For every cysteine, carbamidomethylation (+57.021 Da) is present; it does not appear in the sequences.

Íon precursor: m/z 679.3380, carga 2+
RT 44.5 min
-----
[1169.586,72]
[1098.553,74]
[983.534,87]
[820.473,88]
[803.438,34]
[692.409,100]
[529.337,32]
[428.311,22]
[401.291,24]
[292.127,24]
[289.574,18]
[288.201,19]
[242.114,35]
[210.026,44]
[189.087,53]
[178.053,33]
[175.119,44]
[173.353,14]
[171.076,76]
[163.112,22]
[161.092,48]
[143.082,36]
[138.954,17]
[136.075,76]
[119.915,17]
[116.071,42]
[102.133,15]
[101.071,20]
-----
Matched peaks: 175.119 (y1), 288.201 (y2), 401.291 (y3), 529.337 (y4), 692.409 (y5), 820.473 (y6), 983.534 (y7), 1098.553 (y8), 1169.586 (y9), 189.087 (b2), 803.438 (y6-NH3), 171.076 (b2-H2O), 242.114 (b3-H2O), 161.092 (a2), 292.127 (internal YQ), 101.071 (imm(Q)), 136.075 (imm(Y))
Proposed peptide: STADYQYQLLR
Confidence: 0.99
Runners-up: none in contention
Formula: C60H92N16O20 | Monoisotopic mass: 1356.6674 Da | Cleavages seen: 9 of 10 | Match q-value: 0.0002 | Neutral mass: 1356.661 Da

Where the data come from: Enzymatic digestion was performed using trypsin. Instrument: Q Exactive (fragmentation by HCD).